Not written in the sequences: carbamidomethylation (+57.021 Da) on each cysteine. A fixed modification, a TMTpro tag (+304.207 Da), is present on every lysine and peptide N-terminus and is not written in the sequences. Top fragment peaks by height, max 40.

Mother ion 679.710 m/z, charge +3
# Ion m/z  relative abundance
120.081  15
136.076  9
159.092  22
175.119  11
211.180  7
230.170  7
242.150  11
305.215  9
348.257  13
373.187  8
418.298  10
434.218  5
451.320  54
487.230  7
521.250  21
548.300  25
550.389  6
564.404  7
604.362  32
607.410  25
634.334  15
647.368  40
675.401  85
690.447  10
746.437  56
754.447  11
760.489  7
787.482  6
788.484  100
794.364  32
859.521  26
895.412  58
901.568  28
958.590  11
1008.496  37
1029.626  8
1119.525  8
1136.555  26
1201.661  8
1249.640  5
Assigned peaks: 175.119 is y1 +R | 434.218 is y3 +CV | 521.250 is y4 +S | 634.334 is y5 +I | 794.364 is y6 +C | 895.412 is y7 +T | 1008.496 is y8 +L | 1136.555 is y9 +Q | 1249.640 is y10 +L | 418.298 is b1 +I | 604.362 is b3 +AD | 675.401 is b4 +A | 788.484 is b5 +L | 901.568 is b6 +L | 1029.626 is b7 +Q | 1119.525 is y9-NH3 | 760.489 is a5 | 242.150 is internal LQ | 305.215 is tag ion
Candidates:
* IADALLQLTCISCVR | 99%
Monoisotopic mass: 2036.1083 Da
Share of listed intensity explained: 58%
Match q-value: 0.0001

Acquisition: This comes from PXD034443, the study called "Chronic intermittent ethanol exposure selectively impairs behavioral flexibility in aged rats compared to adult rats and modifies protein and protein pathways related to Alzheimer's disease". Biological source: Rattus norvegicus. Sample conditions: material: hippocampus; time: aged (70 weeks old at start); tmt mix: ethanol gavage and water gavage rats; fraction: 3. The digesting enzyme was trypsin. MS instrument: Q Exactive HF.